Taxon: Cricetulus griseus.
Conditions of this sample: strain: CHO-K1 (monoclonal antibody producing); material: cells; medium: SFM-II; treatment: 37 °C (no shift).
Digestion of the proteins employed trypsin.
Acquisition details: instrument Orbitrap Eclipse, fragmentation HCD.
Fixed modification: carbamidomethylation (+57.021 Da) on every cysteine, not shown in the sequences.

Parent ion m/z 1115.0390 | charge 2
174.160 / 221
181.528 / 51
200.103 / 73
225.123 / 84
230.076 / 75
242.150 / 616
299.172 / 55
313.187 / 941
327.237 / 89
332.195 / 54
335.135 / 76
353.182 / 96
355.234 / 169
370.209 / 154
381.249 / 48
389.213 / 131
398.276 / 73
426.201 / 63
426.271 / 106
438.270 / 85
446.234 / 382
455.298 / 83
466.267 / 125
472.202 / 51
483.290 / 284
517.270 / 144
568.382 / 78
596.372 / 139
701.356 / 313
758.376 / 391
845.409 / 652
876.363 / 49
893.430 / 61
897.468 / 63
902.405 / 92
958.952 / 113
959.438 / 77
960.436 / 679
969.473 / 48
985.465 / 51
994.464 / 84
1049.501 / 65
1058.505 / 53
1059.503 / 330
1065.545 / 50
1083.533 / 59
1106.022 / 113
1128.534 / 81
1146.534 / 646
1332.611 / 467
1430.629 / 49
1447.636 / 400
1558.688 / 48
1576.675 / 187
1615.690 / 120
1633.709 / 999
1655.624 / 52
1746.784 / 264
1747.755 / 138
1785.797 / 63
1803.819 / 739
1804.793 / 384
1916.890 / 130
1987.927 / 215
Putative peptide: IQALGLGEDWSVDSGPSAGGGQK
Match confidence: confident
Modifications: none
Chemical formula: C95H149N27O35
Mass error: -3.4 ppm
Intensity explained: 87%
Protein's organism: Cricetulus griseus
Neutral mass: 2228.063 Da
Ion assignments: 332.195: y3 +GQK, 389.213: y4 +G, 446.234: y5 +G, 517.270: y6 +A, 701.356: y8 +PS, 758.376: y9 +G, 845.409: y10 +S, 960.436: y11 +D, 1059.503: y12 +V, 1146.534: y13 +S, 1332.611: y14 +W, 1447.636: y15 +D, 1576.675: y16 +E, 1633.709: y17 +G, 1746.784: y18 +L, 1803.819: y19 +G, 902.405: y19++, 1916.890: y20 +L, 958.952: y20++, 1987.927: y21 +A, 994.464: y21++, 1058.505: y22++ +Q, 242.150: b2 +IQ, 313.187: b3 +A, 426.271: b4 +L, 483.290: b5 +G, 596.372: b6 +L, 897.468: b9 +GED, 1083.533: b10 +W, 472.202: y11-NH3++, 1128.534: y13-H2O, 1430.629: y15-NH3, 1558.688: y16-H2O, 1615.690: y17-H2O, 1785.797: y19-H2O, 985.465: y21-H2O++, 1049.501: y22-H2O++, 225.123: b2-NH3, 466.267: b5-NH3, 1065.545: b10-H2O, 398.276: a4, 455.298: a5, 568.382: a6, 1106.022: p-H2O++, 200.103: QA internal, 355.234: ALGL internal, 370.209: QALG internal